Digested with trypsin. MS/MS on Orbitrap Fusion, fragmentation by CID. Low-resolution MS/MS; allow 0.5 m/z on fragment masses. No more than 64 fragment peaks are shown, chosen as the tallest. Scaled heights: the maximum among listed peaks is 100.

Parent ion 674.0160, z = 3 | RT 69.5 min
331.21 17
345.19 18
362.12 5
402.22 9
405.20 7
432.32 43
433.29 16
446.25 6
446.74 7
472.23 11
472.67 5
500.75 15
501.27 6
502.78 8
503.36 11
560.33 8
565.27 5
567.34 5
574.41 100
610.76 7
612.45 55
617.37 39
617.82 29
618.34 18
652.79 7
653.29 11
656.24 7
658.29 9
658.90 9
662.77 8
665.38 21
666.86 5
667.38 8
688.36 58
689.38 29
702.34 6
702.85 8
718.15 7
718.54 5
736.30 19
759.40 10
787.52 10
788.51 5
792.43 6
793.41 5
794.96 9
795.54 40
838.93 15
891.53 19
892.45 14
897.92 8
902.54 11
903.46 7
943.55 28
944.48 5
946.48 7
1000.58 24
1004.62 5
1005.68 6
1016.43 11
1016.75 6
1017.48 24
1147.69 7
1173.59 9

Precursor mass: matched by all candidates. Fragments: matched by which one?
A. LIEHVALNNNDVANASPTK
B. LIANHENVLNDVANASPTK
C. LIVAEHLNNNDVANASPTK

LIANHENVLNDVANASPTK (B).

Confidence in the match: 99%
Annotation: 688.36 y7 | 432.32 y4 | 617.37 y6 | 689.38 y7 13C | 736.30 y14++ | 891.53 b8 | 345.19 y3 | 433.29 y4 13C | 902.54 y9 | 503.36 y5 | 1016.43 y10 | 759.40 b14++ | 787.52 y8 | 794.96 b15++ | 502.78 b9++ | 903.46 y9 13C | 702.34 b13++ | 792.43 b7 | 446.25 b8++ | 1004.62 b9 | 565.27 y11++ | 788.51 y8 13C | 666.86 b12++